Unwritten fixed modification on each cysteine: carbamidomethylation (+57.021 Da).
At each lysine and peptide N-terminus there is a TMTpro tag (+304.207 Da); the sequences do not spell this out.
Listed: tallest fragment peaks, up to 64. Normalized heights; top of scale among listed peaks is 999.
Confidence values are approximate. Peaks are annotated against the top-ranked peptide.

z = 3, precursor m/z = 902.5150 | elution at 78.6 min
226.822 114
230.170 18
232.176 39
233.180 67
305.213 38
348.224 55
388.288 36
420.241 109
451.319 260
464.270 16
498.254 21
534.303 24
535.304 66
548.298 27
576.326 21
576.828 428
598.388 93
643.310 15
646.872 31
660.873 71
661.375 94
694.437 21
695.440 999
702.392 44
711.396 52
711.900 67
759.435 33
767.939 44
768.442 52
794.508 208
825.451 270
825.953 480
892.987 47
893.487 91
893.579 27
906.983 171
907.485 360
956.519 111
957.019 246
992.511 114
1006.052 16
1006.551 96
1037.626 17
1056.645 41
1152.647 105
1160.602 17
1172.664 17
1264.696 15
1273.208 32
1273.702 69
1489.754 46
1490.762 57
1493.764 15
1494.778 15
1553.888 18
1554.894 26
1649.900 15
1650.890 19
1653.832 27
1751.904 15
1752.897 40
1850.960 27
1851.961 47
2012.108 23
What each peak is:
- 451.319: y1 +K
- 598.388: y2 +F
- 695.440: y3 +P
- 348.224: y3^2
- 794.508: y4 +V
- 893.579: y5 +V
- 1056.645: y6 +Y
- 1553.888: y11
- 420.241: b1 +D
- 548.298: b2 +Q
- 1037.626: b4 +GK
- 1152.647: b5 +D
- 576.828: b5^2
- 660.873: b7^2 +PA
- 711.396: b8^2 +T
- 767.939: b9^2 +L
- 1649.900: b10 +D
- 825.451: b10^2
- 906.983: b11^2 +Y
- 956.519: b12^2 +V
- 1006.052: b13^2 +V
- 768.442: y11-H2O^2
- 1650.890: y12-H2O
- 825.953: y12-H2O^2
- 702.392: b8-H2O^2
- 498.254: int PATLD
- 305.213: intact tag
- 661.375: b7^2 13C
- 711.900: b8^2 13C
- 907.485: b11^2 13C
- 957.019: b12^2 13C
- 1554.894: y11 13C
Suggested sequence: DQGKDPATLDYVVPFK (99%)
PTMs: only the fixed ones
Elemental formula: C106[13C]21H200N22[15N]6O35
Monoisotopic mass: 2704.5258 Da
Precursor mass error: -1.0 ppm
Explained intensity: 78%
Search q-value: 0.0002
Measured neutral mass: 2704.523 Da

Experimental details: The digest was prepared with trypsin. Measured on Orbitrap Fusion Lumos.